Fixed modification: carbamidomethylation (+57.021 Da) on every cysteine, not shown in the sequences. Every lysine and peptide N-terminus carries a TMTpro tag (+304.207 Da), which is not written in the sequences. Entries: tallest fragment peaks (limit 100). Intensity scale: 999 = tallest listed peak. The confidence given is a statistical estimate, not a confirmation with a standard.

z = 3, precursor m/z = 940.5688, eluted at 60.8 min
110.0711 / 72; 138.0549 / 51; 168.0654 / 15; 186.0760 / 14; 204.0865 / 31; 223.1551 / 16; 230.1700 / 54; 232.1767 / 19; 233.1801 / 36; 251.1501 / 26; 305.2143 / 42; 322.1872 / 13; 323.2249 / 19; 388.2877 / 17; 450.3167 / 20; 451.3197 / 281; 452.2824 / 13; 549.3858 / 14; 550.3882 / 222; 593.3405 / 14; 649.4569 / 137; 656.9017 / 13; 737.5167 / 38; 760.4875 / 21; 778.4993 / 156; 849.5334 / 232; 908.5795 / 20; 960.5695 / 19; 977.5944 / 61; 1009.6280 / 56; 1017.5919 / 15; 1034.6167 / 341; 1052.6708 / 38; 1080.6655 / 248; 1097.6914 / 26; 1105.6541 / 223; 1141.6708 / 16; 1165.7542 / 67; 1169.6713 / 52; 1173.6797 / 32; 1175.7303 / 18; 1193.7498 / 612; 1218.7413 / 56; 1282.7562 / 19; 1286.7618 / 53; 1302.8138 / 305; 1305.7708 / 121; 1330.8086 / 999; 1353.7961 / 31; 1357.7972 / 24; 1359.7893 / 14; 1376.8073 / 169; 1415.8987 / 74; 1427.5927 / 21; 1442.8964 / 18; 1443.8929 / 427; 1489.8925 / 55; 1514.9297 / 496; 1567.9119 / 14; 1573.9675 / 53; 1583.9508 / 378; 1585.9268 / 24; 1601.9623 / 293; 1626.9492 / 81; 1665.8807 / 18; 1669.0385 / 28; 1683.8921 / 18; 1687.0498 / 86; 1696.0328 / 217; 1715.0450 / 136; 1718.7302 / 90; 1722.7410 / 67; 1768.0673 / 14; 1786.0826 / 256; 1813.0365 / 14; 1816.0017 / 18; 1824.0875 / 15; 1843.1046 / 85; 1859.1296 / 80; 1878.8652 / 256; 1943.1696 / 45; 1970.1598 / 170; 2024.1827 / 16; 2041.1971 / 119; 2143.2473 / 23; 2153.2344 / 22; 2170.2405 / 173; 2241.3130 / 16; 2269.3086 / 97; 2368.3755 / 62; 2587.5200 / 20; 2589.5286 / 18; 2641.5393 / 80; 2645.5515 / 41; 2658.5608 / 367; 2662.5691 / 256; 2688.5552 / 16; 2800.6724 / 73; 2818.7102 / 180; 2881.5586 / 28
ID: KGNTALHIASLAGQAEVVK, confident, 99%
Modified residues: only the fixed ones
Formula: C107[13C]21H218N28[15N]6O35
Theoretical neutral mass: 2818.6850 Da
Precursor mass error: -0.2 ppm
Intensity explained: 69%
Bond coverage: 17 of 18
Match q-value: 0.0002
Measured neutral mass: 2818.685 Da
Order taken from the database: G2-N3
Explained peaks:
110.0711 immonium H
223.1551 LH-CO internal
251.1501 LH internal
305.2143 cleaved tag
322.1872 ALH internal
451.3197 y1
550.3882 y2
649.4569 y3
656.9017 b7-H2O++
737.5167 b1
760.4875 y4-H2O
778.4993 y4
849.5334 y5
908.5795 b3
960.5695 y6-NH3
977.5944 y6
1009.6280 b4
1017.5919 y7-NH3
1034.6167 y7
1052.6708 a5
1080.6655 b5
1105.6541 y8
1165.7542 a6
1175.7303 b6-H2O
1193.7498 b6
1218.7413 y9
1302.8138 a7
1305.7708 y10
1330.8086 b7
1359.7893 y11-NH3
1376.8073 y11
1415.8987 a8
1443.8929 b8
1489.8925 y12
1514.9297 b9
1573.9675 a10
1583.9508 b10-H2O
1601.9623 b10
1626.9492 y13
1687.0498 a11
1715.0450 b11
1768.0673 b12-H2O
1786.0826 b12
1843.1046 b13
2024.1827 b15-H2O
2153.2344 b16-H2O

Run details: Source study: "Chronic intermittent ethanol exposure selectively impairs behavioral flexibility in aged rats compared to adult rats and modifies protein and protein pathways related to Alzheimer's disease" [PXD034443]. Biological source: Rattus norvegicus. Conditions of this sample: material: hippocampus; time: aged (70 weeks old at start); tmt mix: ethanol gavage and water gavage rats; fraction: 16. The sample was digested using trypsin. Analysis was carried out on Q Exactive HF.